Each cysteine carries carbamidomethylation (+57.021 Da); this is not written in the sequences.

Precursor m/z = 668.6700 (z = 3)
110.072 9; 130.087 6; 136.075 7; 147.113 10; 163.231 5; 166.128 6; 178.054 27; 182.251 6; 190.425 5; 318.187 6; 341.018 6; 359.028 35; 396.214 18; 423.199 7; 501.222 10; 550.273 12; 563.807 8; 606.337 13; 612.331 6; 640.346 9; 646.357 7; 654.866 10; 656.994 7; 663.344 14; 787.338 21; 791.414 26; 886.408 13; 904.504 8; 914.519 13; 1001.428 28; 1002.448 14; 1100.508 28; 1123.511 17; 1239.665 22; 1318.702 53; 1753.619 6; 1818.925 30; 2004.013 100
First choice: ANHNILQIVDVCHDVEK
Certainty: high
PTMs: only the fixed ones | Error: -0.6 ppm | Matched intensity: 37% | Cleavages seen: 9 of 16 | From protein: Probable ATP-dependent RNA helicase DDX5 (DDX5, P17844) | Taxon: Homo sapiens | Precursor neutral mass: 2002.988 Da | Specificity: one end was not made by the enzyme
What each peak is: 110.07: imm(H) | 130.09: y1-NH3 | 147.11: y1 | 396.21: b7^2 | 501.22: y8^2 | 550.27: b5 | 663.34: b6 | 787.34: y6 | 791.41: b7 | 886.41: y7 | 904.50: b8 | 1001.43: y8 | 1100.51: y9 | 1818.93: y15

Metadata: The sample originates from Homo sapiens. Experimental condition: strain: HEK293T; material: cell lysate immunoprecipitate; genotype: overexpression of tagged ZMYND8, ubiquitin and SPOP. Protease used: trypsin. MS used: LTQ Orbitrap Elite. Fragment peaks have been charge-reduced to 1+ wherever their charge could be determined.